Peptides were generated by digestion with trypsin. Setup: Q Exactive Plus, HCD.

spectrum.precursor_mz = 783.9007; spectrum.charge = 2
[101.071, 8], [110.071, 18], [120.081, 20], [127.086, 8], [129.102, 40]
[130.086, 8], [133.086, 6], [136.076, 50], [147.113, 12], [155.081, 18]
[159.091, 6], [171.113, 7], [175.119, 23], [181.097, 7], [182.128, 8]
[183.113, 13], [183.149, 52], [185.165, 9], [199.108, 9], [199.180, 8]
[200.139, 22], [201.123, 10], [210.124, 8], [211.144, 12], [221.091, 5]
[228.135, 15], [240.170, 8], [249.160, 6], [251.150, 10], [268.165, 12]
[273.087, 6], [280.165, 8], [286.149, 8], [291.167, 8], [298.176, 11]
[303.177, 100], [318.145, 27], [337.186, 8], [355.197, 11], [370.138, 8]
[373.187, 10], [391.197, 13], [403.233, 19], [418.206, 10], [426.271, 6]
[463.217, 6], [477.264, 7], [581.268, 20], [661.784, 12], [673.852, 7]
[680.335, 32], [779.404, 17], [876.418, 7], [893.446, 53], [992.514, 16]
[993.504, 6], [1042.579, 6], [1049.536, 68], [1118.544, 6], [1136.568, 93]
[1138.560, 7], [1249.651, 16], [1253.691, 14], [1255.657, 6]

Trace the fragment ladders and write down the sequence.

Precursor m/z 783.9007, charge 2+, neutral mass 1565.787 Da.

The y series is read from the C-terminus and starts from water plus a proton (19.018):
y1 175.119: +156.101 = R
y2 303.177: +128.058 = Q
y3 418.206: +115.029 = D
y4 581.268: +163.062 = Y
y5 680.335: +99.067 = V
y6 779.404: +99.069 = V
y7 893.446: +114.042 = N
y8 992.514: +99.068 = V
y9 1049.536: +57.022 = G
y10 1136.568: +87.032 = S
y11 1249.651: +113.083 = L/I
Between the last y ion and the whole peptide (MH+): 317.14 = a gap, not read here

b fragments, read from the N-terminus, starting with one proton (1.007):
b2 221.091: +220.084 = a gap, perhaps G + Y
b3 318.145: +97.054 = P

Reading, N- to C-terminus: (220.084 Da)PLSGVNVVYDQR (unresolved stretches are given as masses). L = Leu or Ile.

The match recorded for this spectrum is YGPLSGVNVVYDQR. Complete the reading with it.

The gap of 220.084 is YG, calculated 220.085.
Its calculated mass is 1565.784 Da, and the precursor gives 1565.787.

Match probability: 99%
Ions assigned: 175.119 [y1]; 303.177 [y2]; 418.206 [y3]; 581.268 [y4]; 680.335 [y5]; 779.404 [y6]; 893.446 [y7]; 992.514 [y8]; 1049.536 [y9]; 1136.568 [y10]; 1249.651 [y11]; 673.852 [y12^2]; 221.091 [b2]; 318.145 [b3]; 286.149 [y2-NH3]; 876.418 [y7-NH3]; 127.086 [int GP-CO]; 155.081 [int GP]; 183.113 [int LS-H2O]; 183.149 [int PL-CO]; 201.123 [int LS]; 211.144 [int PL]; 268.165 [int GPL]; 280.165 [int PLS-H2O]; 298.176 [int PLS]; 355.197 [int GPLS]; 101.071 [imm(Q)]; 136.076 [imm(Y)]